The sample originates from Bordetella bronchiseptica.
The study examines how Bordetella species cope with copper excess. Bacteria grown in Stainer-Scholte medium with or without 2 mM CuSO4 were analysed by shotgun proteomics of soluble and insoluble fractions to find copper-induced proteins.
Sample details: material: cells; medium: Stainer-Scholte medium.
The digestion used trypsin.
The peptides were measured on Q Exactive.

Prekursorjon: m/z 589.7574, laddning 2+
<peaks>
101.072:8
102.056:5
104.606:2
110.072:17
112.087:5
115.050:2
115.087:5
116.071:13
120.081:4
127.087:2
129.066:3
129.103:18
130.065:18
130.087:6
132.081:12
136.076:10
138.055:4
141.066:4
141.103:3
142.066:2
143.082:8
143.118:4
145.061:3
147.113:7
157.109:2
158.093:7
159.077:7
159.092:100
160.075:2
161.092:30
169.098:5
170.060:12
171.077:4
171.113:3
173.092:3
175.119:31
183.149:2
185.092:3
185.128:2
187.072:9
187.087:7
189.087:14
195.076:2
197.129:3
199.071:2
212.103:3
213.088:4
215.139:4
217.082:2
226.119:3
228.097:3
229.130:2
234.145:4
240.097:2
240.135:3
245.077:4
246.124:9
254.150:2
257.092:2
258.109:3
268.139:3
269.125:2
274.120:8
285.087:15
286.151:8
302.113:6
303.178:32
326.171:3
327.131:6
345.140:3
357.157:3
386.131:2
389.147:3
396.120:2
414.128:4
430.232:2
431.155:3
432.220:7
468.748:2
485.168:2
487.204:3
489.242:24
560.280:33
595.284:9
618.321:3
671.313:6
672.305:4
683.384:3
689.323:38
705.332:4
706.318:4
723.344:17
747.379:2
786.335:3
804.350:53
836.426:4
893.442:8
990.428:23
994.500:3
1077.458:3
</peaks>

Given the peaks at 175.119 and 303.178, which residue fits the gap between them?
The spacing of 128.059 matches glutamine (Q), whose residue mass is 128.059.

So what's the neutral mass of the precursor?
The calculation (m/z − 1.00728) × 2 returns 1177.500 Da.

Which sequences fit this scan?
1. TSWDEAGEQR, probability 0.99

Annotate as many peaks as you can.
- y1, 175.119
- y2, 303.178
- y3, 432.220
- y4, 489.242
- y5, 560.280
- y6, 689.323
- y7, 804.350
- y8, 990.428
- y9, 1077.458
- b2, 189.087
- y1-H2O, 157.109
- y1-NH3, 158.093
- y2-NH3, 286.151
- y6-H2O, 671.313
- y7-H2O, 786.335
- y8-NH3(2+), 487.204
- b2-H2O, 171.077
- b3-H2O, 357.157
- a2, 161.092
- int(AG), 129.066
- int(GE-CO), 159.077
- int(GE), 187.072
- int(DE-CO), 217.082
- int(EQ-H2O), 240.097
- int(DE), 245.077
- int(SW-CO), 246.124
- int(EQ), 258.109
- int(SW), 274.120
- int(WD), 302.113
- int(SWD), 389.147
- int(WDE), 431.155
- Imm-Q, 101.072
- Imm-E, 102.056
- Imm-R-NH3, 112.087
- Imm-W, 159.092

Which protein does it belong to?
Phosphoribosylformylglycinamidine synthase (purL, A0ABR4RA34), residues 809 to 818.

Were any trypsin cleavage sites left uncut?
The peptide contains none.

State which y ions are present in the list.
y1, y2, y3, y4, y5, y6, y7, y8 and y9.

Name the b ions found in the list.
b2.